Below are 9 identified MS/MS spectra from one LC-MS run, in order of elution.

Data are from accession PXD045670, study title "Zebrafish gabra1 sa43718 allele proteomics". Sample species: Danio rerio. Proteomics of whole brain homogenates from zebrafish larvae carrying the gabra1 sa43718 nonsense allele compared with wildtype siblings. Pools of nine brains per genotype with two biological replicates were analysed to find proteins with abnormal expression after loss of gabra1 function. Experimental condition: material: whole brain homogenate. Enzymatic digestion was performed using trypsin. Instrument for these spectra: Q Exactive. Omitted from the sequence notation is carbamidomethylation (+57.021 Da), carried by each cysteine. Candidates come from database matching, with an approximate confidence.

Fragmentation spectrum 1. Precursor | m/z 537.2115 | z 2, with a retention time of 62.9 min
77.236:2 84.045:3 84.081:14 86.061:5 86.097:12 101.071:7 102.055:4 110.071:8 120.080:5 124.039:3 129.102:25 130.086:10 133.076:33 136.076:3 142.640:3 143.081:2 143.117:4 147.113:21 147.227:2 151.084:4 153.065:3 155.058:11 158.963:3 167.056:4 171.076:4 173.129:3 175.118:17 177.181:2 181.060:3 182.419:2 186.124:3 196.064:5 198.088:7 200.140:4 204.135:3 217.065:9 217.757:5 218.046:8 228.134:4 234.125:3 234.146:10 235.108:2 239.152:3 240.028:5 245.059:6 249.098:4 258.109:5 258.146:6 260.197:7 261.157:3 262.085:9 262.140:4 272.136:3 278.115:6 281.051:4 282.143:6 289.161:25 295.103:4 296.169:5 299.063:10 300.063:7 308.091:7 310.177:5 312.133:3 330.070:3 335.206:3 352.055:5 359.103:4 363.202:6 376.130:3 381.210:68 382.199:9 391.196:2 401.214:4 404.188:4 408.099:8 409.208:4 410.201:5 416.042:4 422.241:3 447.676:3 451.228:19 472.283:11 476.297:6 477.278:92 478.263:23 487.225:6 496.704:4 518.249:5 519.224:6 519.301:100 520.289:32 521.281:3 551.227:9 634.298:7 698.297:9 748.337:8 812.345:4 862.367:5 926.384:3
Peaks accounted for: 175.118 y1 +R, 289.161 y2 +N, 404.188 y3 +D, 551.227 y4 +M(ox), 698.297 y5 +F, 812.345 y6 +N, 926.384 y7 +N, 262.085 b2 +M(ox)N, 376.130 b3 +N, 272.136 y2-NH3, 487.225 y4-CH4SO, 634.298 y5-CH4SO, 748.337 y6-CH4SO, 198.088 b2-CH4SO, 245.059 b2-NH3, 312.133 b3-CH4SO, 359.103 b3-NH3, 120.080 imm(F)
Hits:
  M(ox)NNFM(ox)DNR 0.90
Modifications: oxidation on M1 and oxidation on M5
Elemental formula: C41H64N14O16S2
Share of listed intensity explained: 15%
Measured neutral mass: 1072.408 Da
Order taken from the database: none

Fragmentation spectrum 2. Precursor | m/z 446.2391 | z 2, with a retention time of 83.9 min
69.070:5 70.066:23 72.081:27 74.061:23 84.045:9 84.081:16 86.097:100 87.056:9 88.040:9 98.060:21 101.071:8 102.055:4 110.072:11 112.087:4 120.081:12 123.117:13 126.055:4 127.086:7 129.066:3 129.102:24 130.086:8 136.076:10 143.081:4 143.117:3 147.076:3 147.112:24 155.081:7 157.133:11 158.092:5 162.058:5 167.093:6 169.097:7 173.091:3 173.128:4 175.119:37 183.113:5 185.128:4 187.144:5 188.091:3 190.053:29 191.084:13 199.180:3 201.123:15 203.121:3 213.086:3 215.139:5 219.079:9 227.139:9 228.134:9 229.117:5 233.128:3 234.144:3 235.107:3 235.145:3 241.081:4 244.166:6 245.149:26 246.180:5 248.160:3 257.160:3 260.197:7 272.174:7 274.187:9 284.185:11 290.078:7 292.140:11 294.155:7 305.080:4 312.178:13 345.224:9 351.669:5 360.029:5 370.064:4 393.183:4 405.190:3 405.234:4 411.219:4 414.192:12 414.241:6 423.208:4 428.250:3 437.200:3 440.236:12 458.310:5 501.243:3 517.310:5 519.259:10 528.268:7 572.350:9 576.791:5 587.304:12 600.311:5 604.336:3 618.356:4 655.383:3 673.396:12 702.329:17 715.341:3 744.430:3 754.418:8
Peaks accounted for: 175.119 y1 +R, 274.187 y2 +V, 345.224 y3 +A, 458.310 y4 +L, 572.350 y5 +N, 673.396 y6 +T, 744.430 y7 +A, 219.079 b2 +M(ox)A, 158.092 y1-NH3, 257.160 y2-NH3, 655.383 y6-H2O, 155.081 b2-CH4SO, 191.084 a2, 414.241 prec-CH4SO++, 72.081 imm(V), 74.061 imm(T), 86.097 imm(L/I), 87.056 imm(N), 112.087 imm(R-NH3)
Hits:
  M(ox)ATNLAVR 0.99
Modifications: oxidation on M1
Elemental formula: C36H66N12O12S
Share of listed intensity explained: 32%
Measured neutral mass: 890.464 Da
Order taken from the database: none

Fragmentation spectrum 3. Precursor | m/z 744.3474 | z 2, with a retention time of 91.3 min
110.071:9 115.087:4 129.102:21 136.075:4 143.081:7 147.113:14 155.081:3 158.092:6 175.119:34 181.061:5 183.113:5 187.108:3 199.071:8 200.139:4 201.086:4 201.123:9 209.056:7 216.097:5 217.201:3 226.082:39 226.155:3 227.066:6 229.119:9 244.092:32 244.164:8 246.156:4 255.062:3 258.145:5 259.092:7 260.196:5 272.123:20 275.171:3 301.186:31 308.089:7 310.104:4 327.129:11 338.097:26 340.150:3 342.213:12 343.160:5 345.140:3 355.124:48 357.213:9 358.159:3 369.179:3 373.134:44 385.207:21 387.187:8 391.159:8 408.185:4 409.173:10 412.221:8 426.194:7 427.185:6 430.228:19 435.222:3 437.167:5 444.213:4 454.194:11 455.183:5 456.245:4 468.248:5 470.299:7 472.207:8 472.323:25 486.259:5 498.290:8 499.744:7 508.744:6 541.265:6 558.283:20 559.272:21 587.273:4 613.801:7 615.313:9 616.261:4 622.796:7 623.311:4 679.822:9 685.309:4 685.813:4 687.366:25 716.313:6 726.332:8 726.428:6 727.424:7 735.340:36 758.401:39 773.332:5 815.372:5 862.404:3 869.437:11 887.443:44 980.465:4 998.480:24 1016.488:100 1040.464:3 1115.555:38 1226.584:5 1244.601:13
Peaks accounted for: 147.113 y1 +K, 244.164 y2 +P, 301.186 y3 +G, 430.228 y4 +E, 559.272 y5 +E, 687.366 y6 +K, 758.401 y7 +A, 887.443 y8 +E, 1016.488 y9 +E, 508.744 y9++, 1115.555 y10 +V, 558.283 y10++, 1244.601 y11 +E, 622.796 y11++, 679.822 y12++ +N, 244.092 b2 +EN, 373.134 b3 +E, 472.207 b4 +V, 129.102 y1-H2O, 226.155 y2-H2O, 412.221 y4-H2O, 541.265 y5-H2O, 869.437 y8-H2O, 435.222 y8-H2O++, 998.480 y9-H2O, 499.744 y9-H2O++, 1226.584 y11-H2O, 613.801 y11-H2O++, 226.082 b2-H2O, 227.066 b2-NH3, 355.124 b3-H2O, 454.194 b4-H2O, 216.097 a2, 345.140 a3, 735.340 prec-H2O++, 155.081 int GP, 200.139 int AK, 201.086 int EA, 201.123 int EV-CO, 229.119 int EV, 258.145 int KE, 259.092 int EE, 340.150 int EVE-H2O, 343.160 int NEV, 358.159 int EVE, 369.179 int KEE-H2O, 387.187 int KEE
Hits:
  ENEVEEAKEEGPK 0.99
Modifications: none
Elemental formula: C61H98N16O27
Share of listed intensity explained: 66%
Measured neutral mass: 1486.680 Da
Order taken from the database: none

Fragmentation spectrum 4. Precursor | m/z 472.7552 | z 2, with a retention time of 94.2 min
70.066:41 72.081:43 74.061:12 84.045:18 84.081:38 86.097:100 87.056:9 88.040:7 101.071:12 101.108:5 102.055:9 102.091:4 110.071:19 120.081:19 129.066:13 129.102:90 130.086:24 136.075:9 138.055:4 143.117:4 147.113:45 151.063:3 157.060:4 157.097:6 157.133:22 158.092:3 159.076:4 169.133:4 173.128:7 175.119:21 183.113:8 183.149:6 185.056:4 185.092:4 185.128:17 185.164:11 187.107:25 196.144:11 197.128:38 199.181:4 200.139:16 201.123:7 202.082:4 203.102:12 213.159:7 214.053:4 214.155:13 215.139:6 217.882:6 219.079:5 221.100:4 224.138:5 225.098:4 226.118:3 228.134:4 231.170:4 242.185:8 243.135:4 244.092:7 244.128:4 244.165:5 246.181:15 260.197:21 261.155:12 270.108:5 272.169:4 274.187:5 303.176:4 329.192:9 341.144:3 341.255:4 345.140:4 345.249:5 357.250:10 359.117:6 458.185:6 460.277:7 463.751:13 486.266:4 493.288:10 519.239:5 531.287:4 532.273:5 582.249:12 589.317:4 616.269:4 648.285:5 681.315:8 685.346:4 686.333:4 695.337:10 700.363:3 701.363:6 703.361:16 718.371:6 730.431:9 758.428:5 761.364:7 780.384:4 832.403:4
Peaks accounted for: 147.113 y1 +K, 246.181 y2 +V, 345.249 y3 +V, 460.277 y4 +D, 589.317 y5 +E, 703.361 y6 +N, 129.102 y1-H2O, 130.086 y1-NH3, 685.346 y6-H2O, 686.333 y6-NH3, 224.138 b2-H2O, 582.249 b5-H2O, 681.315 b6-H2O, 780.384 b7-H2O, 101.071 a1, 214.155 a2, 463.751 prec-H2O++, 359.117 int NED, 458.185 int NEDV, 72.081 imm(V), 84.045 imm(E-H2O), 84.081 imm(K-NH3), 86.097 imm(L/I), 87.056 imm(N), 88.040 imm(D), 101.108 imm(K), 102.055 imm(E)
Hits:
  QINEDVVK 0.99
Modifications: none
Elemental formula: C40H69N11O15
Share of listed intensity explained: 46%
Measured neutral mass: 943.496 Da
Order taken from the database: Q1-I2

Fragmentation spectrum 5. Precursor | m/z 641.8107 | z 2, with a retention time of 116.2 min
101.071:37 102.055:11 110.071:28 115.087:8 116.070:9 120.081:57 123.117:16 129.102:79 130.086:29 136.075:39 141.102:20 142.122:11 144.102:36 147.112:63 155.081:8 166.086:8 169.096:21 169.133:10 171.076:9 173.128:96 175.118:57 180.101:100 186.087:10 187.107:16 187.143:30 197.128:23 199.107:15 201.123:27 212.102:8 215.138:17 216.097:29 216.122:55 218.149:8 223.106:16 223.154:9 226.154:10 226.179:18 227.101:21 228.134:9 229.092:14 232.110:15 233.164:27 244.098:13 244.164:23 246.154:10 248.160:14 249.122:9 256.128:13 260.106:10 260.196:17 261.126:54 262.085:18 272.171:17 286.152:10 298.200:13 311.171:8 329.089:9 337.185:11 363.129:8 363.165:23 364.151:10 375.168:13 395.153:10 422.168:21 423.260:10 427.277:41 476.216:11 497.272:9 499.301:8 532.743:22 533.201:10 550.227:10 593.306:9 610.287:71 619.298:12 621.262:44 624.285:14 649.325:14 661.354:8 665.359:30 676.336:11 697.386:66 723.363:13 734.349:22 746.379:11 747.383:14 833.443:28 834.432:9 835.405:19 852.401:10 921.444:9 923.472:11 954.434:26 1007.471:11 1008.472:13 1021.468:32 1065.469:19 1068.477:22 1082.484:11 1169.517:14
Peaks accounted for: 147.112 y1 +K, 422.168 y3 +CD, 550.227 y4 +Q, 621.262 y5 +A, 734.349 y6 +L, 954.434 y8 +GY, 1082.484 y9 +Q, 201.123 b2 +TV, 1021.468 b9, 129.102 y1-H2O, 130.086 y1-NH3, 533.201 y4-NH3, 1065.469 y9-NH3, 532.743 y9-H2O++, 311.171 b3-H2O, 173.128 a2, 101.071 imm(Q), 136.075 imm(Y)
Hits:
  TVQGYLAQCDK 0.99
Modifications: only the fixed ones
Elemental formula: C54H87N15O19S
Share of listed intensity explained: 28%
Measured neutral mass: 1281.607 Da
Order taken from the database: T1-V2, G4-Y5

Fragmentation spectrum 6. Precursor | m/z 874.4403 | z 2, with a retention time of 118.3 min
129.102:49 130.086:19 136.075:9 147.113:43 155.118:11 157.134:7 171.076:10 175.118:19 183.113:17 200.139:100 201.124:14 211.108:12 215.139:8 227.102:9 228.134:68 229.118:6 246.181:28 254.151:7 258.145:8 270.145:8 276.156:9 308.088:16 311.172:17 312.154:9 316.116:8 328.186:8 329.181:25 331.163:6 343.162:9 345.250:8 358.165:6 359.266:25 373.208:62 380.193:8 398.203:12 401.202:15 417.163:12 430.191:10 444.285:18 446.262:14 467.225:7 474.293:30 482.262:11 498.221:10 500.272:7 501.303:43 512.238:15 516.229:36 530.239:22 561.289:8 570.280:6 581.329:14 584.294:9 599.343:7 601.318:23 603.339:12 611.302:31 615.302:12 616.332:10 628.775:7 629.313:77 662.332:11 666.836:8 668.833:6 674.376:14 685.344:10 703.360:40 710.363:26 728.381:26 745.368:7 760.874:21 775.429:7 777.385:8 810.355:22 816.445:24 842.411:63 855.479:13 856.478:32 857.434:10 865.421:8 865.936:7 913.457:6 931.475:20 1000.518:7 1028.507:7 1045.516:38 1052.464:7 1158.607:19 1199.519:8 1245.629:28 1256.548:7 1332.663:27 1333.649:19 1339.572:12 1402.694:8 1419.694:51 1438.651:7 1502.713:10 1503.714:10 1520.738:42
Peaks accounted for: 147.113 y1 +K, 276.156 y2 +E, 373.208 y3 +P, 501.303 y4 +K, 616.332 y5 +D, 816.445 y7 +IS, 931.475 y8 +D, 1158.607 y10 +LN, 1245.629 y11 +S, 1332.663 y12 +S, 666.836 y12++, 1419.694 y13 +S, 1520.738 y14 +T, 760.874 y14++, 228.134 b2 +NL, 329.181 b3 +T, 703.360 b7, 1045.516 b10 +NDI, 129.102 y1-H2O, 130.086 y1-NH3, 258.145 y2-H2O, 913.457 y8-H2O, 1503.714 y14-NH3, 211.108 b2-NH3, 311.172 b3-H2O, 312.154 b3-NH3, 398.203 b4-H2O, 200.139 a2, 183.113 int SL-H2O, 201.124 int SL, 215.139 int LT, 227.102 int PE, 229.118 int DI, 331.163 int SDK, 343.162 int LND, 430.191 int SLND
Hits:
  NLTSSSLNDISDKPEK 0.99
Modifications: none
Elemental formula: C72H122N20O30
Share of listed intensity explained: 49%
Measured neutral mass: 1746.866 Da
Order taken from the database: N1-L2

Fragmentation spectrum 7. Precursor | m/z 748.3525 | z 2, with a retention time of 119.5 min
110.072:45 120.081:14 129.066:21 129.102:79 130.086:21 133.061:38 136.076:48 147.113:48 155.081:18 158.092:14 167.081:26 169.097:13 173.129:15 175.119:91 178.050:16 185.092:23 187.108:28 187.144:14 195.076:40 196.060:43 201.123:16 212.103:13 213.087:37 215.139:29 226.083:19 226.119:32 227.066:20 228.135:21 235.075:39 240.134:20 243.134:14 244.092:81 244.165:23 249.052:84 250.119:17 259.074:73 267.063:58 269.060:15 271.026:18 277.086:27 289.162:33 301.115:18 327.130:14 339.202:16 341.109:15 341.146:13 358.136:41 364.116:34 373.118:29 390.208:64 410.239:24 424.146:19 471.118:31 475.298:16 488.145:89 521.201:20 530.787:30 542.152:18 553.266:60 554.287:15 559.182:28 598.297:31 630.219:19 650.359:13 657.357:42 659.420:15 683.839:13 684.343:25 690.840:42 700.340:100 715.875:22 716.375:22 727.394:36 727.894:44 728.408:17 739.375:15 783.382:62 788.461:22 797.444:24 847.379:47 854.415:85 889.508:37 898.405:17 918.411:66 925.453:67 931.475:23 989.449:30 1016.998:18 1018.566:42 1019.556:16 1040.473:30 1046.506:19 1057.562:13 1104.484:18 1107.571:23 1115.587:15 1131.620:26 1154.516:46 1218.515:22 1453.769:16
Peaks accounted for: 175.119 y1 +R, 289.162 y2 +N, 390.208 y3 +T, 716.375 b6, 158.092 y1-NH3, 598.297 b5-NH3, 120.081 imm(F)
Hits:
  KPNFQTEM(ox)NTNR 0.90
Modifications: oxidation on M8
Elemental formula: C61H98N20O22S
Share of listed intensity explained: 8%
Measured neutral mass: 1494.690 Da
Order taken from the database: K1-T6, E7-N9

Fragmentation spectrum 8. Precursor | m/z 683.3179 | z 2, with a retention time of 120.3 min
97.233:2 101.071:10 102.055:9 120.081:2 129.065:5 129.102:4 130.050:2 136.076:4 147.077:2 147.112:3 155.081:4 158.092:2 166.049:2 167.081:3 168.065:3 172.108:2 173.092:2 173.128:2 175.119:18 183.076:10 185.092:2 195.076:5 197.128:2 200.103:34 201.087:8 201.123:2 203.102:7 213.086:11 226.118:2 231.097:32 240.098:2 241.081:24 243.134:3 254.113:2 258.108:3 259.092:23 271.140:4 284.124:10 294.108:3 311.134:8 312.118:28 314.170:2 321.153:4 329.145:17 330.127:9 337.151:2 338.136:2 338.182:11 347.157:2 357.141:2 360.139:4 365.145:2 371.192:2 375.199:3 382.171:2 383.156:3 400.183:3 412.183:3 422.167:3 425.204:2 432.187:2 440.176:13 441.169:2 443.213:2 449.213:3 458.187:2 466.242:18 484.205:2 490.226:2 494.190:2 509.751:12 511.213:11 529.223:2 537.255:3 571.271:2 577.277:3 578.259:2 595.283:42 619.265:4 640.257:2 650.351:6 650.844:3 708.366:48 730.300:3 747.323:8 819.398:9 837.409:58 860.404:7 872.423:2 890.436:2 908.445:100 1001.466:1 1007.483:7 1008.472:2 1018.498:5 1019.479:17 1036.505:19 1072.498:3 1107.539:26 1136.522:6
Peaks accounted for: 175.119 y1 +R, 338.182 y2 +Y, 466.242 y3 +Q, 595.283 y4 +E, 708.366 y5 +I, 837.409 y6 +E, 908.445 y7 +A, 1036.505 y8 +Q, 1107.539 y9 +A, 259.092 b2 +EE, 330.127 b3 +A, 458.187 b4 +Q, 529.223 b5 +A, 158.092 y1-NH3, 321.153 y2-NH3, 449.213 y3-NH3, 577.277 y4-H2O, 578.259 y4-NH3, 819.398 y6-H2O, 890.436 y7-H2O, 1018.498 y8-H2O, 1019.479 y8-NH3, 509.751 y8-H2O++, 241.081 b2-H2O, 312.118 b3-H2O, 440.176 b4-H2O, 511.213 b5-H2O, 640.257 b6-H2O, 102.055 a1, 231.097 a2, 172.108 int AQ-CO, 173.092 int EA-CO, 183.076 int EA-H2O, 200.103 int AQ, 201.087 int EA, 240.098 int EQ-H2O, 243.134 int EI, 258.108 int EQ, 271.140 int AQA, 311.134 int EAQ-H2O, 314.170 int AEI, 329.145 int EAQ, 371.192 int IEQ, 400.183 int EAQA, 443.213 int AEIE, 101.071 imm(Q), 136.076 imm(Y)
Hits:
  EEAQAEIEQYR 0.99
Modifications: none
Elemental formula: C57H88N16O23
Share of listed intensity explained: 79%
Measured neutral mass: 1364.621 Da
Order taken from the database: none

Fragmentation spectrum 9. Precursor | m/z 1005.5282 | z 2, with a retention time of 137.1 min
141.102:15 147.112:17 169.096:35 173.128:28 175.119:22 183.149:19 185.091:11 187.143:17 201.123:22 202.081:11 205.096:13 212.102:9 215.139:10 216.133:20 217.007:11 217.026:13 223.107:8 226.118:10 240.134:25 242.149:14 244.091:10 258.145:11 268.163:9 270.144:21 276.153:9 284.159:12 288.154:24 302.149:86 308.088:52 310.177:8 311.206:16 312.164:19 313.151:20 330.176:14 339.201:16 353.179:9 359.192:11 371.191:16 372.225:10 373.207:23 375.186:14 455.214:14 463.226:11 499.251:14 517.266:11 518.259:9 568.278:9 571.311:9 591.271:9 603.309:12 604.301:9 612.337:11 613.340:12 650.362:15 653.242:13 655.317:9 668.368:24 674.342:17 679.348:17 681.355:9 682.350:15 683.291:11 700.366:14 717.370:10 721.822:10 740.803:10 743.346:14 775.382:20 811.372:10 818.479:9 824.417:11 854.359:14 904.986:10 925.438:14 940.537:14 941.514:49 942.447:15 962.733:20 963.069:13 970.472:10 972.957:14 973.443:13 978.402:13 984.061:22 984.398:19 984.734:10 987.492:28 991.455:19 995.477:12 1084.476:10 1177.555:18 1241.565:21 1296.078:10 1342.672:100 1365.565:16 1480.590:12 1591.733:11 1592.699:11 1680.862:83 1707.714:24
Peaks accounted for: 147.112 y1 +K, 276.153 y2 +E, 373.207 y3 +P, 674.342 y6 +AET, 775.382 y7 +T, 1342.672 y12, 1680.862 y16, 904.986 y17++ +K, 202.081 b2 +NS, 330.176 b3 +K, 668.368 b7, 258.145 y2-H2O, 312.164 b3-H2O, 313.151 b3-NH3, 650.362 b7-H2O, 240.134 int PAA, 242.149 int AAV, 268.163 int AVP, 339.201 int PAAV, 455.214 int PDEL
Hits:
  NSKPAAVPDELITAETPEK 0.99
Modifications: none
Elemental formula: C87H144N22O32
Share of listed intensity explained: 27%
Measured neutral mass: 2009.042 Da
Order taken from the database: N1-S2, P4-V7, P8-I12, A14-T16